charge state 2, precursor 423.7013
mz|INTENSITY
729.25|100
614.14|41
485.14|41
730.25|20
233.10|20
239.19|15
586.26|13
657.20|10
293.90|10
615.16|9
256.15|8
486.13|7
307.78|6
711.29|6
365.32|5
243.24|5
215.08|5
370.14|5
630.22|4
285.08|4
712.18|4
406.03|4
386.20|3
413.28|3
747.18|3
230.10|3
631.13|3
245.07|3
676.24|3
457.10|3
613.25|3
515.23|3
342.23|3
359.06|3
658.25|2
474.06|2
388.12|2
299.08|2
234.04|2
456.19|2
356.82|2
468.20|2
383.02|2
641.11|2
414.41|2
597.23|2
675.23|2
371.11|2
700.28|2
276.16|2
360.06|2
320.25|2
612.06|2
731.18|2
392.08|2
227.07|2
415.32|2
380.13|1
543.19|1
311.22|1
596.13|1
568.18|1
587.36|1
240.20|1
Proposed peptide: VRNDEDV [0.99]
PTMs: none; Elemental formula: C33H55N11O15; Error: +0.2 ppm; Explained intensity: 64%; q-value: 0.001; Neutral mass: 845.388 Da; Order not fixed by the main ion series: none
Peak assignments: 233.10 (y2), 747.18 (y6), 256.15 (b2), 370.14 (b3), 485.14 (b4), 614.14 (b5), 729.25 (b6), 215.08 (y2-H2O), 239.19 (b2-NH3), 468.20 (b4-NH3), 711.29 (b6-H2O), 342.23 (a3), 586.26 (a5), 486.13 (b4 isotope), 615.16 (b5 isotope)

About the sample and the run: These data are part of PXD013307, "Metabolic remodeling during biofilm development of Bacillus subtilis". Material from Bacillus subtilis subsp. subtilis NCIB 3610 = ATCC 6051 = DSM 10 was analysed. Sample conditions: strain: NCIB 3610; material: pellicle biofilm cells; time: 32 h. Digested with trypsin. For these spectra the fragmentation method was HCD. MS2 resolution: low (0.5 m/z tolerance).